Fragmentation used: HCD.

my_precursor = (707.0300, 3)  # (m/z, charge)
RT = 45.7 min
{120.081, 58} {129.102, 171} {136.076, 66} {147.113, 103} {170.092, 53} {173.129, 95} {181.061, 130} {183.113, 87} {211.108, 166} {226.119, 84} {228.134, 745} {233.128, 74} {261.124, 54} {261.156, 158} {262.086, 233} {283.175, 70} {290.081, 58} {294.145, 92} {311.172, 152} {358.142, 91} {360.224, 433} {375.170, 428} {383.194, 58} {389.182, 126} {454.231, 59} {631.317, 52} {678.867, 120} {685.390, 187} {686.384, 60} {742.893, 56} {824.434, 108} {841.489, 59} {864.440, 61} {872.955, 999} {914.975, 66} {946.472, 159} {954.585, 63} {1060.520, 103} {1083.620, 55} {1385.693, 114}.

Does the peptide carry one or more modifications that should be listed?
Yes, the peptide bears oxidation on M3.

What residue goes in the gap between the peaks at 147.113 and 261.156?
The gap comes to 114.043. The residue that fits is asparagine (N), residue mass 114.043.

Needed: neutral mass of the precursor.
By the relation M = (m/z − 1.00728) × 3, M is 2118.068 Da.

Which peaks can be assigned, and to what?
[(147.11, "y1 +K"), (261.16, "y2 +N"), (360.22, "y3 +V"), (685.39, "y6 +PLD"), (841.49, "y7 +R"), (1083.62, "y9 +EL"), (678.87, "y11++ +SW"), (742.89, "y12++ +Q"), (824.43, "y13++ +Y"), (872.96, "y14++ +P"), (946.47, "y15++ +M[Oxidation]"), (631.32, "y15+++"), (228.13, "b2 +IN"), (375.17, "b3 +M[Oxidation]"), (129.10, "y1-H2O"), (864.44, "y14-NH3++"), (211.11, "b2-NH3"), (311.17, "b3-CH4SO"), (358.14, "b3-NH3"), (233.13, "int(PY-CO)"), (261.12, "int(PY)"), (262.09, "int(NM[Oxidation])"), (389.18, "int(PYQ)"), (136.08, "immonium Y")]

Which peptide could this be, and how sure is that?
INM[Oxidation]PYQSWELRPLDVNK (99%)